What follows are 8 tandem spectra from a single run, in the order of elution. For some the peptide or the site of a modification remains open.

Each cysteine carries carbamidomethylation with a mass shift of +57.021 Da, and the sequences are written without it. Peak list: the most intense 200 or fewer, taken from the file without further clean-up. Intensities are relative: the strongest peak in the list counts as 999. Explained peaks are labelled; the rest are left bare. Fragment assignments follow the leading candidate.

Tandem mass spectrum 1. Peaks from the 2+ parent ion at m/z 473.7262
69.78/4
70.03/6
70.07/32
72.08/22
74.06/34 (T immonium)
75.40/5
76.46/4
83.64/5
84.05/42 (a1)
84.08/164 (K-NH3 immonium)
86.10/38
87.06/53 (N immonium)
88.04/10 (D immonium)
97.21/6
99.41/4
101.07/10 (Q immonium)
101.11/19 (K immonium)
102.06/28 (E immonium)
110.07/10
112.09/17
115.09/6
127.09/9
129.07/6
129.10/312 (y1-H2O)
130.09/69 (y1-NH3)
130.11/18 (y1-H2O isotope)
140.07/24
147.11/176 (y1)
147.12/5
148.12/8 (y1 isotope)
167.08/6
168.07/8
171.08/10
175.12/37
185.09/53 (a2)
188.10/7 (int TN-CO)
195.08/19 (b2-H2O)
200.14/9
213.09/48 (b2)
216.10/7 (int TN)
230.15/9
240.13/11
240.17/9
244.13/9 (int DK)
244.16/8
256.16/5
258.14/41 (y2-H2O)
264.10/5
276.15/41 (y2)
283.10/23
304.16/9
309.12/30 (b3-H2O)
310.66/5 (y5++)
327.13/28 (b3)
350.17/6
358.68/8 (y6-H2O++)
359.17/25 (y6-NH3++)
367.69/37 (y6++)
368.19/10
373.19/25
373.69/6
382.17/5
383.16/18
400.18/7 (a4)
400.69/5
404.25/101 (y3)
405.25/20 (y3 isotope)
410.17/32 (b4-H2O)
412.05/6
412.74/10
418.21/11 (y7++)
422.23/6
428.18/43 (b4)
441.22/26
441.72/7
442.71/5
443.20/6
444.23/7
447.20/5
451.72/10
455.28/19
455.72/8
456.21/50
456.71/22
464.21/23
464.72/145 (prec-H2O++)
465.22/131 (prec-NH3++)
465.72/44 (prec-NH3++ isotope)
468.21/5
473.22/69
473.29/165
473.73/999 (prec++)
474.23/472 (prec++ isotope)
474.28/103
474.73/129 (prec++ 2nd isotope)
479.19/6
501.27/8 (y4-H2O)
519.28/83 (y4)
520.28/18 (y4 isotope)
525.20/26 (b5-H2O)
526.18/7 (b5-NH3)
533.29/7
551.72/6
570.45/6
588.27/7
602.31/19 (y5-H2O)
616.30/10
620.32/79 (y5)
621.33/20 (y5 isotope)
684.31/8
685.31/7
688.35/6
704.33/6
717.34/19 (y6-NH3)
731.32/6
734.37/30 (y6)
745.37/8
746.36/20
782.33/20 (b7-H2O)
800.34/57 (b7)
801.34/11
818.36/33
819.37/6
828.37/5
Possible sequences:
- [Gln->pyro-Glu]-QTNTDKEK (highly likely)
Chemical formula: C38H63N11O17
Explained intensity: 77%
Residues whose order the peaks leave open: none

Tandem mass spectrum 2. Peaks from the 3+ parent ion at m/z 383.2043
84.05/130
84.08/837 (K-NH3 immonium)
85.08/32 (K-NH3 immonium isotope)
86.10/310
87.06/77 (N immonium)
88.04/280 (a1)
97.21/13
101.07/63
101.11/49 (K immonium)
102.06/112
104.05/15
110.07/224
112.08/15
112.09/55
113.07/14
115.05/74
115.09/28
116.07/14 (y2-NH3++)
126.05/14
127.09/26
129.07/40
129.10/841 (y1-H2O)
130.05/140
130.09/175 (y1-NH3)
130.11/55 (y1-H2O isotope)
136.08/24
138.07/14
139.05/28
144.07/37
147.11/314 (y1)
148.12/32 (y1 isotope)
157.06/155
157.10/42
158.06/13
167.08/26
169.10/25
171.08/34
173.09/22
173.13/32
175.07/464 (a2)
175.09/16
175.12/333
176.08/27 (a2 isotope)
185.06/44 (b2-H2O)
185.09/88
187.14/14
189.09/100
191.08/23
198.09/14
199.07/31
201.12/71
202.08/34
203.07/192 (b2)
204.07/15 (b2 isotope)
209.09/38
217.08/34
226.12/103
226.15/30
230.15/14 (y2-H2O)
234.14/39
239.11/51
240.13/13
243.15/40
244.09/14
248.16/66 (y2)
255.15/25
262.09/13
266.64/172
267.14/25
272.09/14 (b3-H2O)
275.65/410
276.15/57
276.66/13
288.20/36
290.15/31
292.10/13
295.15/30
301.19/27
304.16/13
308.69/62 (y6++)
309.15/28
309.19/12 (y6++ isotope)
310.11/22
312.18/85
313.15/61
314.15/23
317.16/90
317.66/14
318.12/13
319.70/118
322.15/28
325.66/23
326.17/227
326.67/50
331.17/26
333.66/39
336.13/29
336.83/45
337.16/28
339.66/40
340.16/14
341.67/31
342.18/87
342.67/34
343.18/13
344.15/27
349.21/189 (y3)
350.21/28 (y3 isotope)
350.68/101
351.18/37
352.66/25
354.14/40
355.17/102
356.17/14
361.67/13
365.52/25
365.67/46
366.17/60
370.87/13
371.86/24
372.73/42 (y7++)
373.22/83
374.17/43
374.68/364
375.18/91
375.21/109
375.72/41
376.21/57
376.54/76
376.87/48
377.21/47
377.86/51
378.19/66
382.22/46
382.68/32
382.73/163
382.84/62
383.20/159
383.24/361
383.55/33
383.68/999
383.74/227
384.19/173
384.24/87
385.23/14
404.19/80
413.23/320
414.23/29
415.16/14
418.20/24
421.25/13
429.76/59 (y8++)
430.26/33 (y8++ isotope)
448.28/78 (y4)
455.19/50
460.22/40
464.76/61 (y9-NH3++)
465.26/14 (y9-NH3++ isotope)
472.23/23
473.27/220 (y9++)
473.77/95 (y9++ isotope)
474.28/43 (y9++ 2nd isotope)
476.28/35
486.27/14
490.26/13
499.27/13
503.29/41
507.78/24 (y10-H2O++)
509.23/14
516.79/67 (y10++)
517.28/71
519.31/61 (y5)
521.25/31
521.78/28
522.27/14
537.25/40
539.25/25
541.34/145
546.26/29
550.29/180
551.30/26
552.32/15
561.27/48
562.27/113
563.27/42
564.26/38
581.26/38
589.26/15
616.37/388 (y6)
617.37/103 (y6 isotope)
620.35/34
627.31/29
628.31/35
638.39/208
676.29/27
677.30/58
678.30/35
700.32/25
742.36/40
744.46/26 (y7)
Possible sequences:
- N[Deamidated]SSNKPAVTTK (almost certain)
Chemical formula: C47H82N14O19
Explained intensity: 32%
Residues whose order the peaks leave open: none

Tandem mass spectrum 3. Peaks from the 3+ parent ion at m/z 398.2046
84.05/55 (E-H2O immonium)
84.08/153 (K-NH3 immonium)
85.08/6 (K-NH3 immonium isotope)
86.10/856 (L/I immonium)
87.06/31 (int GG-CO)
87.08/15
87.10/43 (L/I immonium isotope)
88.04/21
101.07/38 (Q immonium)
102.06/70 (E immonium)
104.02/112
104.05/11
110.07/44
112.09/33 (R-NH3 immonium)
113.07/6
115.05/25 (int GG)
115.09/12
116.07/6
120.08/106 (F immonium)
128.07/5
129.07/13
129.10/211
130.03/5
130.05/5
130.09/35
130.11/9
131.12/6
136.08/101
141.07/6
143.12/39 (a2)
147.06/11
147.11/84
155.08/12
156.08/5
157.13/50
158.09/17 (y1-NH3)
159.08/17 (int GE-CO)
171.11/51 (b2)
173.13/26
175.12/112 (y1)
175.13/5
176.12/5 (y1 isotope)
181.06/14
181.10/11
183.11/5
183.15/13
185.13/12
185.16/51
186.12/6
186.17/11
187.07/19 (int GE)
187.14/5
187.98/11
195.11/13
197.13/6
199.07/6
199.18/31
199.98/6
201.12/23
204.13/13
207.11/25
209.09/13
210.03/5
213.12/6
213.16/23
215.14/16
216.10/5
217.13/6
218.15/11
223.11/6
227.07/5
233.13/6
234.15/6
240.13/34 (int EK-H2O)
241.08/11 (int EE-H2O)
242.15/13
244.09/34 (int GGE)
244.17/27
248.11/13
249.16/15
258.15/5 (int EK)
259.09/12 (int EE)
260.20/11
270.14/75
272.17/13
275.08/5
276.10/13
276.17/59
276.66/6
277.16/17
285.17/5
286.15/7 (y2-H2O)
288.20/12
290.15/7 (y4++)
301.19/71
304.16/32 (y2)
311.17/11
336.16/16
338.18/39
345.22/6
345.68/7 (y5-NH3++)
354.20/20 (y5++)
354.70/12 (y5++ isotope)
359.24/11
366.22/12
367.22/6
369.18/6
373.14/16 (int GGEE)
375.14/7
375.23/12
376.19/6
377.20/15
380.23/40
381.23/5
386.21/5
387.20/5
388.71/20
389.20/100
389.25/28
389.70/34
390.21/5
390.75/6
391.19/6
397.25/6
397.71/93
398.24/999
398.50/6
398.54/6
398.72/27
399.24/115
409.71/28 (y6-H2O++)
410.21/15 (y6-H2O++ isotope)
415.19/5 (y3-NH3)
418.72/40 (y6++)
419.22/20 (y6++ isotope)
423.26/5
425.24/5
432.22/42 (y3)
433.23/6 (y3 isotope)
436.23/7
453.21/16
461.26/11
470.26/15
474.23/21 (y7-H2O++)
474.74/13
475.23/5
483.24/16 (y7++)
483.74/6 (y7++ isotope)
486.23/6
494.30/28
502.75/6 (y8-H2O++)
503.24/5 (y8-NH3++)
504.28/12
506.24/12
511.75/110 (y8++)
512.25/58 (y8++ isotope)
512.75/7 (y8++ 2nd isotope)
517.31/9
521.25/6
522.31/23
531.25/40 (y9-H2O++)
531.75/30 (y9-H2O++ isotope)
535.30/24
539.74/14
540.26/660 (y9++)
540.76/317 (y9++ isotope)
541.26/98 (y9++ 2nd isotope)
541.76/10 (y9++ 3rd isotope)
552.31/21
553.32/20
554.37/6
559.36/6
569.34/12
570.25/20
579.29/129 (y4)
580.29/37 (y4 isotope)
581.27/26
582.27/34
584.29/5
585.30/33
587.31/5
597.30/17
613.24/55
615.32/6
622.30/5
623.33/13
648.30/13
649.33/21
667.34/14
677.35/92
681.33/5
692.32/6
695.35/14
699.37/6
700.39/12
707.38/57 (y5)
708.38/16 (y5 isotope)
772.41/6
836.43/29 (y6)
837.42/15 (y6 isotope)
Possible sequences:
- LGGEEKFQER (almost certain)
Chemical formula: C51H81N15O18
Explained intensity: 49%
Residues whose order the peaks leave open: none

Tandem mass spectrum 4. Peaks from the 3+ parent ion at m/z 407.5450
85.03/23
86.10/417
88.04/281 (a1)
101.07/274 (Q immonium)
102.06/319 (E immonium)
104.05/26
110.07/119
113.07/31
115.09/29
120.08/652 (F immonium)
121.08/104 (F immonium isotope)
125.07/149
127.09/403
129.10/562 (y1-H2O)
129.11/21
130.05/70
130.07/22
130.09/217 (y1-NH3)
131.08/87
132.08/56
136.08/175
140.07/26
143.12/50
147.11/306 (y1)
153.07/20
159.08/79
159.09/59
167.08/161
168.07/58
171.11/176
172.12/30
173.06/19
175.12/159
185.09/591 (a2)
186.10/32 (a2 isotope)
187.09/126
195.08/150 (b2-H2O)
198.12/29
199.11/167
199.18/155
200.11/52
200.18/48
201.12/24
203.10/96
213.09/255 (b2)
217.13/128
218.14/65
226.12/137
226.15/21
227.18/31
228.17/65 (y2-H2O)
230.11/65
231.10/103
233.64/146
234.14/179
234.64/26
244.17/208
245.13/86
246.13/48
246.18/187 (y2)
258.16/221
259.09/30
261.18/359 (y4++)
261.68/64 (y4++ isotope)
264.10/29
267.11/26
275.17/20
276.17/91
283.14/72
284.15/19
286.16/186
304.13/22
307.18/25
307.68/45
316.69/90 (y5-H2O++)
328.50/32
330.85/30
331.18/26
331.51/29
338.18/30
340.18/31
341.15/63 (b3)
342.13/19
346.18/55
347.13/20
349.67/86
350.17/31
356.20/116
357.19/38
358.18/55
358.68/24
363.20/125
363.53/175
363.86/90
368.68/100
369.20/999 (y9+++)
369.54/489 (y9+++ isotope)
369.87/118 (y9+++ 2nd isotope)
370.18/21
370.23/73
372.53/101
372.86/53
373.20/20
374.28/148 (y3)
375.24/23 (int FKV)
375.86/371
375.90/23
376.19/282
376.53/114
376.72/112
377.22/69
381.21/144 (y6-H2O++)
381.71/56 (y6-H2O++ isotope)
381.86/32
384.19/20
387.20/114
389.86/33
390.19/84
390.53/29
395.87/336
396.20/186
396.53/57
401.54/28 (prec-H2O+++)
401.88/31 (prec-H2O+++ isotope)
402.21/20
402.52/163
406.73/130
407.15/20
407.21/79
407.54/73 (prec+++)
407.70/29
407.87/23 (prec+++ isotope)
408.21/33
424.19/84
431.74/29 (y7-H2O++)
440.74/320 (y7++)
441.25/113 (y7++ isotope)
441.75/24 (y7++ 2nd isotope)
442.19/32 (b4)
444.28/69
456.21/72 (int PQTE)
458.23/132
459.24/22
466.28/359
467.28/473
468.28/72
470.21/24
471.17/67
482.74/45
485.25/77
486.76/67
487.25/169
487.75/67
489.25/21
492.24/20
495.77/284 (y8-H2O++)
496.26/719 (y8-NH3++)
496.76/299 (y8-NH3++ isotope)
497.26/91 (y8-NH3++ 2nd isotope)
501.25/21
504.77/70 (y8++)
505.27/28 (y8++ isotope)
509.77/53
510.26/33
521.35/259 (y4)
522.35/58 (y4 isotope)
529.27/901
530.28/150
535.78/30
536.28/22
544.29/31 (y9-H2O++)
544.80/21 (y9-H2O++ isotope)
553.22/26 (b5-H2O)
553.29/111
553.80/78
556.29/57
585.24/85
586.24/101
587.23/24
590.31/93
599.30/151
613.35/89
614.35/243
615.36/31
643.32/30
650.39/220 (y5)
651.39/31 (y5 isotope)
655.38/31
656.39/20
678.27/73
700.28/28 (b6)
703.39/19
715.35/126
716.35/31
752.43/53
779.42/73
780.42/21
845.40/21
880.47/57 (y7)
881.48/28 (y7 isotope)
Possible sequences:
- DPQTEEFKVK (almost certain)
Chemical formula: C54H85N13O19
Explained intensity: 42%
Residues whose order the peaks leave open: none

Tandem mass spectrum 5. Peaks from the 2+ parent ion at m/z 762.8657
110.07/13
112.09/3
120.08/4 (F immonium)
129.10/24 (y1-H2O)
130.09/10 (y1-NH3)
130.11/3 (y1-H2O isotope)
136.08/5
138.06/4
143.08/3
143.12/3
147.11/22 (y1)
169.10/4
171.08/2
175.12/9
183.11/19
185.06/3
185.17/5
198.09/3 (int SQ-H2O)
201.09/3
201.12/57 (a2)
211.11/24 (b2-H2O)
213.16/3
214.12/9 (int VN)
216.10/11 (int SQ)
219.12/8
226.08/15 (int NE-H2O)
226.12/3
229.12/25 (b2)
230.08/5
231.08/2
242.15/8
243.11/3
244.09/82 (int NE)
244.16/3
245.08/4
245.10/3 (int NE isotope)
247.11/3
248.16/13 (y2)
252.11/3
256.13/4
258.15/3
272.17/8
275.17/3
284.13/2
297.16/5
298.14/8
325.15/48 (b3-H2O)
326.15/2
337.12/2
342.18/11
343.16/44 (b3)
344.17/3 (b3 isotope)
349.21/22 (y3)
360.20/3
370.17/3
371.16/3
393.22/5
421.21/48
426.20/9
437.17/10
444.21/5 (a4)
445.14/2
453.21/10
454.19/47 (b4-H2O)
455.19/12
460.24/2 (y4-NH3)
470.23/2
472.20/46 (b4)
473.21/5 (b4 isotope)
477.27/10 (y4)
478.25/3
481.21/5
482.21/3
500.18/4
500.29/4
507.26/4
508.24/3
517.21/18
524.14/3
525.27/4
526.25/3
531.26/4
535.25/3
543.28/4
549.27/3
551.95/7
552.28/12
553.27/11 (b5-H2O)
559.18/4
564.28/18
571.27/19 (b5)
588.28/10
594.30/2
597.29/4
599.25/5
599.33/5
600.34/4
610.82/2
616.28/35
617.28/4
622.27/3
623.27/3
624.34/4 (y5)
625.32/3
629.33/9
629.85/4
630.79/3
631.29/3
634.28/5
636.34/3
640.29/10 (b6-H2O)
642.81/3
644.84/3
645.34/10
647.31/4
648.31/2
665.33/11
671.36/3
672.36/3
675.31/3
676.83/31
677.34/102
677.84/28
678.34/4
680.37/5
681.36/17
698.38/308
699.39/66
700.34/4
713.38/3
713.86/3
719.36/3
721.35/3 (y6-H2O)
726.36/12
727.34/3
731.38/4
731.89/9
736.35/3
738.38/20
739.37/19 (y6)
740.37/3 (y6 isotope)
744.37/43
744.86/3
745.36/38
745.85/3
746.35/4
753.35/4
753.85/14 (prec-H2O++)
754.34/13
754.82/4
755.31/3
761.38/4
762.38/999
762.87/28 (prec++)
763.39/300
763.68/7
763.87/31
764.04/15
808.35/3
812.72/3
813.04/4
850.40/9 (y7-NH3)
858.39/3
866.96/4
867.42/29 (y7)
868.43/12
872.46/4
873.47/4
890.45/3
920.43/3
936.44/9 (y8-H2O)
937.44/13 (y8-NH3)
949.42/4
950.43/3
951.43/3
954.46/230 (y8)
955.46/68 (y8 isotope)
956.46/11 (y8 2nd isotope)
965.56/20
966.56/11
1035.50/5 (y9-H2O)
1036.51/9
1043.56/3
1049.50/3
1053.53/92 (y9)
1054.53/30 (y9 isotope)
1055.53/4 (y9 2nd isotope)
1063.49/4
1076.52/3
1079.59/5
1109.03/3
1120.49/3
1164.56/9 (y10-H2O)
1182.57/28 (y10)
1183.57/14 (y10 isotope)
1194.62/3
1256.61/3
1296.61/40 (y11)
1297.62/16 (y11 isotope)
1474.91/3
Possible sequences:
- EVNEVSQN[Deamidated]FQTTK (about even)
- EVNEVSQ[Deamidated]NFQTTK (about even)

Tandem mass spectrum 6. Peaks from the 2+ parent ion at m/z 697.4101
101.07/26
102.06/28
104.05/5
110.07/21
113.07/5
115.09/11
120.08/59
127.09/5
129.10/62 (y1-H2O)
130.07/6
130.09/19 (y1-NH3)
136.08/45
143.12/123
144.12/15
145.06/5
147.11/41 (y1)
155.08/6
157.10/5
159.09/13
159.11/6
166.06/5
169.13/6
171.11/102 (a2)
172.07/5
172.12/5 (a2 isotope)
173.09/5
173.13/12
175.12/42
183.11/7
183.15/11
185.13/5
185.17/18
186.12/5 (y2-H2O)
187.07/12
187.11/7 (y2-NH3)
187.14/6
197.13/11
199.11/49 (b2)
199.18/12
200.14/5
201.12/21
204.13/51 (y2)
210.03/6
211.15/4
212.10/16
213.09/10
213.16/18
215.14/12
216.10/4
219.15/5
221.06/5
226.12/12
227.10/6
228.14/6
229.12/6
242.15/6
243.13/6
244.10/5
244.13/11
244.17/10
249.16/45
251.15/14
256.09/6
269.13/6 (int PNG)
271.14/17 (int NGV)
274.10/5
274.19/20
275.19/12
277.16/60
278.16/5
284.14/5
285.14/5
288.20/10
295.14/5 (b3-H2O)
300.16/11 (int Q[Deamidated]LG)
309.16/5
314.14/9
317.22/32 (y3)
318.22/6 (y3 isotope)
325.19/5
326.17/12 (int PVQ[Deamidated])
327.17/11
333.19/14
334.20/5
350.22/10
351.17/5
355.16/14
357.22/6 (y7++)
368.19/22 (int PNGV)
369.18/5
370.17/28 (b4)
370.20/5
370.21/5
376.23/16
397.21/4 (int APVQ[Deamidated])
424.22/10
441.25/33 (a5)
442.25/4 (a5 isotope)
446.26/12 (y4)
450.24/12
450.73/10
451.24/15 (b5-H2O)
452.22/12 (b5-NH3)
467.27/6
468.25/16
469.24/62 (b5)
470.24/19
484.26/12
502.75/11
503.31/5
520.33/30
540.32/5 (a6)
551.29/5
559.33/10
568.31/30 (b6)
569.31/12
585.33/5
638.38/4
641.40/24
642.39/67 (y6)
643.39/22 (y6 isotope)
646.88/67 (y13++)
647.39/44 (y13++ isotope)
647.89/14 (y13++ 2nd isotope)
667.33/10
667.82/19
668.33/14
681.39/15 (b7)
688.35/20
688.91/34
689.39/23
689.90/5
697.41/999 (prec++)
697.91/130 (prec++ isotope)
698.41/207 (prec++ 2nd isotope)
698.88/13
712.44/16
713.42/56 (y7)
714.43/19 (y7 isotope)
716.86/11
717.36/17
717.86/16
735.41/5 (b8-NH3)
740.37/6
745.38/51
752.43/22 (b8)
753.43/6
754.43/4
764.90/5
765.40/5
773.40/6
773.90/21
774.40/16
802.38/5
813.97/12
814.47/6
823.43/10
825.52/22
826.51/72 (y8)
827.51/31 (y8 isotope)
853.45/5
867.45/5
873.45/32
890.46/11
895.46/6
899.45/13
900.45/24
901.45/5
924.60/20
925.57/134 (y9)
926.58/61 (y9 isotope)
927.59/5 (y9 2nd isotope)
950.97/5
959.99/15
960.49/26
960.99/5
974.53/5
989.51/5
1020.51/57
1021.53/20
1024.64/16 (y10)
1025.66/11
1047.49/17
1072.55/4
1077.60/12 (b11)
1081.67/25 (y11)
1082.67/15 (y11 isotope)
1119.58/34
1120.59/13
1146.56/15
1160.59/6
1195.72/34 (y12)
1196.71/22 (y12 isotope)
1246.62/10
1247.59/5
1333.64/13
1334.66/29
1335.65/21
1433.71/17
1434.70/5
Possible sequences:
- TPNGVVLAPVQ[Deamidated]LGK (almost certain)
Chemical formula: C63H108N16O19
Explained intensity: 58%
Residues whose order the peaks leave open: P9-V10
Probable second peptide in the scan: IYVFQGEAAEIR (2+, m/z 698.37): y1 175.12, b2 277.16, y2 288.20, b3 376.23, y7 745.38, y8 873.45, y9 1020.51, y10 1119.58

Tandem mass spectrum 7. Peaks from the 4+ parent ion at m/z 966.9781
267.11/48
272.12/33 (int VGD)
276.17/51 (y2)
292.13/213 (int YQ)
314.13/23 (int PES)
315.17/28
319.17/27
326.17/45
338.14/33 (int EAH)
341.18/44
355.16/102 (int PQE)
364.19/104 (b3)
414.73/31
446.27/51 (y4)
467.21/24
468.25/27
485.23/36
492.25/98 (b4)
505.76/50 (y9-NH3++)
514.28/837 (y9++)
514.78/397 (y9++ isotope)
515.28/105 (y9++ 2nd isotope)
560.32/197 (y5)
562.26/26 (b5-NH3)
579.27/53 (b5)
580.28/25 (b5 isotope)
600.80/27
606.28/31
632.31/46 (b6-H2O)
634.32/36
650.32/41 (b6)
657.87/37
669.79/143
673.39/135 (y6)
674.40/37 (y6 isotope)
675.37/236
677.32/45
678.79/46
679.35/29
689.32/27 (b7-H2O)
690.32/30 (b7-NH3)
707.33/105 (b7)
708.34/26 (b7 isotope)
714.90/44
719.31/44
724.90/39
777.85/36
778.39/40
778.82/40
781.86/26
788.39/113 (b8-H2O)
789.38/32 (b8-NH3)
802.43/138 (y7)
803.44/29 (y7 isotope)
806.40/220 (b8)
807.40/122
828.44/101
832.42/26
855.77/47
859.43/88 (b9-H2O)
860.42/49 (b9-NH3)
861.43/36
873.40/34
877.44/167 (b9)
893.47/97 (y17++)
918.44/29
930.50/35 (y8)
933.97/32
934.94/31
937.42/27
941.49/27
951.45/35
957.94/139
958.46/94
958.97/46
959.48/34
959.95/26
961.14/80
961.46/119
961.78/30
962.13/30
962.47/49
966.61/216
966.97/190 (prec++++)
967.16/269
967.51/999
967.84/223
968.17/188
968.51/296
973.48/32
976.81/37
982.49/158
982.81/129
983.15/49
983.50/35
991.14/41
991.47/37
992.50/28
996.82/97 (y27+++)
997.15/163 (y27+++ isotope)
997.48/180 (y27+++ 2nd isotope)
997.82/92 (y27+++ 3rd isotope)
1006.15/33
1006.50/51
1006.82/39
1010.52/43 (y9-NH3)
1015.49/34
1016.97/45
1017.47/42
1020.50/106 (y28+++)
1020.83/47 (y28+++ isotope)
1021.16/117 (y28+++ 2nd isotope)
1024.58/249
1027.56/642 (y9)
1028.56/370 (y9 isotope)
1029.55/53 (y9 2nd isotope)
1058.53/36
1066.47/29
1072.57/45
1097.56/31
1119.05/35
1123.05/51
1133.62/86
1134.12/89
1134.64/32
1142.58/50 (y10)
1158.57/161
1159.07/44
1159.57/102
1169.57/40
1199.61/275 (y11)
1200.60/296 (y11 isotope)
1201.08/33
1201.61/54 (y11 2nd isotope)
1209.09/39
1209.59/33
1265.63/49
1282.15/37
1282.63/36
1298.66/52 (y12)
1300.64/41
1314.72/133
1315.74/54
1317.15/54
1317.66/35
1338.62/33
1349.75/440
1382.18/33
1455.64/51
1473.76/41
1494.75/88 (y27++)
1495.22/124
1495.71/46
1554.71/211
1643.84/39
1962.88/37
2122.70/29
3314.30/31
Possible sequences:
- SLYQSAGVAPESFEYIEAHGTGTK[Carbamyl]VGDPQELNGITR (almost certain)
Chemical formula: C168H258N46O59
Explained intensity: 45%
Residues whose order the peaks leave open: S1-Y3, P10-H19, G20-K24, G33-I34, T35-R36

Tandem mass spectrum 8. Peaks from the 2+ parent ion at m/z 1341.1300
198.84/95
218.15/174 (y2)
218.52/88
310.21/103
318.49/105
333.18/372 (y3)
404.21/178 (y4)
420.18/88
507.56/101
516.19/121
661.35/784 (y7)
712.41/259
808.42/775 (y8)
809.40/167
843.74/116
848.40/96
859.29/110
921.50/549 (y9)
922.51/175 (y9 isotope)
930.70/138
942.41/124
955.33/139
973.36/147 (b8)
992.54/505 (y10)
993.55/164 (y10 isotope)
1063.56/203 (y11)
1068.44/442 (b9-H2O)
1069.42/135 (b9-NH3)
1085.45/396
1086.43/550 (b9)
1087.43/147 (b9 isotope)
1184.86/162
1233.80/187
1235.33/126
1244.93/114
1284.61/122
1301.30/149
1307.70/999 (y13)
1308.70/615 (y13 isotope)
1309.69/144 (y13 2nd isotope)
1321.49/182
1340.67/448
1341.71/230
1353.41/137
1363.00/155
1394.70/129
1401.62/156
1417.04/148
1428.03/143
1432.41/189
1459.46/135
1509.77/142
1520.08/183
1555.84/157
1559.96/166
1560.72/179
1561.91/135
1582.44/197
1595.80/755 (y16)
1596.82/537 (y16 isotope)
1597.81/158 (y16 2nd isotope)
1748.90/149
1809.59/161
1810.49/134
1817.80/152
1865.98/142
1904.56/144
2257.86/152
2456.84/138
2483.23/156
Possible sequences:
- [Carbamyl]-TDQENNNNISSNPFAALFGSLADAK (highly likely)
Chemical formula: C113H173N33O43
Explained intensity: 53%
Residues whose order the peaks leave open: T1-N8, S10-N12, P13-F14, G19-L21, A24-K25

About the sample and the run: The specimen is from Homo sapiens. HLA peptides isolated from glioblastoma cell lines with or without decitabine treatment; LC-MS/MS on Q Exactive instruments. Experimental condition: material: glioblastoma cell line cells. Fragmentation type: HCD.